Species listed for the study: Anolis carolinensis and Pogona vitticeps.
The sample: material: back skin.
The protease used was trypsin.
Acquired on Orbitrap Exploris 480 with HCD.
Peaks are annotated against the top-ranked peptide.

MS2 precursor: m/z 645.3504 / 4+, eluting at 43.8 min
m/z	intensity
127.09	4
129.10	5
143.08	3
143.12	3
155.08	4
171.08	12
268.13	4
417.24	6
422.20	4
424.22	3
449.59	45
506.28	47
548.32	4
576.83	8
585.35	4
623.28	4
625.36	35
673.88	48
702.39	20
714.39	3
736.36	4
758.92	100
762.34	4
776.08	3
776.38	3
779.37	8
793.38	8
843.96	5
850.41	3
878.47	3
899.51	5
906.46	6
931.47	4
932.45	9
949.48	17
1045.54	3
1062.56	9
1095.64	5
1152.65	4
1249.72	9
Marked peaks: 585.35 [y6], 714.39 [y7], 899.51 [y9], 1095.64 [y11], 548.32 [y11++], 1152.65 [y12], 576.83 [y12++], 1249.72 [y13], 625.36 [y13++], 417.24 [y13+++], 673.88 [y14++], 449.59 [y14+++], 702.39 [y15++], 758.92 [y16++], 506.28 [y16+++], 843.96 [y18++], 424.22 [b5], 779.37 [b9], 949.48 [b11], 1062.56 [b12], 762.34 [b9-NH3], 931.47 [b11-H2O], 932.45 [b11-NH3], 1045.54 [b12-NH3], 129.10 [a2], 127.09 [int(GP-CO)], 143.08 [int(P(+15.99)G-CO)], 155.08 [int(GP)], 171.08 [int(P(+15.99)G)], 268.13 [int(GPP(+15.99))], 422.20 [int(P(+15.99)GPPG)]
Peptide call: VGPP(+15.99)GPSGNIGLP(+15.99)GPPGPVGKEGAKGPR
Reliability: very weak
Next best: none
Observed mass: 2577.372 Da